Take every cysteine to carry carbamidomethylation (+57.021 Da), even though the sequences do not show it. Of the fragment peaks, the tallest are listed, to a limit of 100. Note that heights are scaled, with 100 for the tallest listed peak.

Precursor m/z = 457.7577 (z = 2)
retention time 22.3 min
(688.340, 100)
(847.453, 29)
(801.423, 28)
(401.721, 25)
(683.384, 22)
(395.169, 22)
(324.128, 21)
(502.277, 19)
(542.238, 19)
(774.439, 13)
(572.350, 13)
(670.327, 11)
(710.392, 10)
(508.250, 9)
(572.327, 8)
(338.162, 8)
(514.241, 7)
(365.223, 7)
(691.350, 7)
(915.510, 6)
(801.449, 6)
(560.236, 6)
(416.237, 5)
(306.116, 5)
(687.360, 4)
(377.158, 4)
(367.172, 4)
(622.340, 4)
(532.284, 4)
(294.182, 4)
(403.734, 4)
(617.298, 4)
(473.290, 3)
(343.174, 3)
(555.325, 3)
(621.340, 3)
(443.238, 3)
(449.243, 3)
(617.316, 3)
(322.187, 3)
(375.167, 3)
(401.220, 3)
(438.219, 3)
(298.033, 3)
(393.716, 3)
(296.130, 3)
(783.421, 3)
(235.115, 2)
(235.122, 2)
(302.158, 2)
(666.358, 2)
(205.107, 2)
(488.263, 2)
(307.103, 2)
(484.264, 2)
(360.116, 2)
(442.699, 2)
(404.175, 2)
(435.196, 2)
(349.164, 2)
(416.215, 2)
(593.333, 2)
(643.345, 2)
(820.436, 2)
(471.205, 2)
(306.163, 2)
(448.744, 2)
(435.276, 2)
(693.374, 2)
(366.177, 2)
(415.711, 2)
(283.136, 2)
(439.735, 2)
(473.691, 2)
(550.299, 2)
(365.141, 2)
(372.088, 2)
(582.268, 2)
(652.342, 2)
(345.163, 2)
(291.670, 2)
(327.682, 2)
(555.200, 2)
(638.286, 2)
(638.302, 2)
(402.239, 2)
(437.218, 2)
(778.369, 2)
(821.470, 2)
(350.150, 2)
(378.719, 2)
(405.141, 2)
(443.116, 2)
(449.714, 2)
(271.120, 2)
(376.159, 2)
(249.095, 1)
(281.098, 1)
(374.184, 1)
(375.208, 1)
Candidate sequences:
- LIADHAFK	very strong
Elemental formula: C43H67N11O11
Mass error: -1.4 ppm
Intensity explained: 41%
Bonds covered: 6 of 7
Neutral mass: 913.501 Da
Order not fixed by the main ion series: F7-K8
Assignments:
294.182 → y2
365.223 → y3
502.277 → y4
617.298 → y5
688.340 → y6
801.423 → y7
401.220 → y7(2+)
550.299 → b5
621.340 → b6
484.264 → y4-18
670.327 → y6-18
783.421 → y7-18
532.284 → b5-18
449.243 → parent-17(2+)
324.128 → internal ADH
395.169 → internal ADHA
437.218 → internal IADH

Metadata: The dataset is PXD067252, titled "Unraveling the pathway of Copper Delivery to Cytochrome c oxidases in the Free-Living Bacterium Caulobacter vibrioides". Sample species: Caulobacter vibrioides NA1000. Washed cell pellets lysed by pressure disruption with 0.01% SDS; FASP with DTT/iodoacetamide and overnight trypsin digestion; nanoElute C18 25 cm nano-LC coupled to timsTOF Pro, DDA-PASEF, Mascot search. Conditions of this sample: strain: NA1000; material: whole cells. Digest: trypsin. The data come from timsTOF Pro.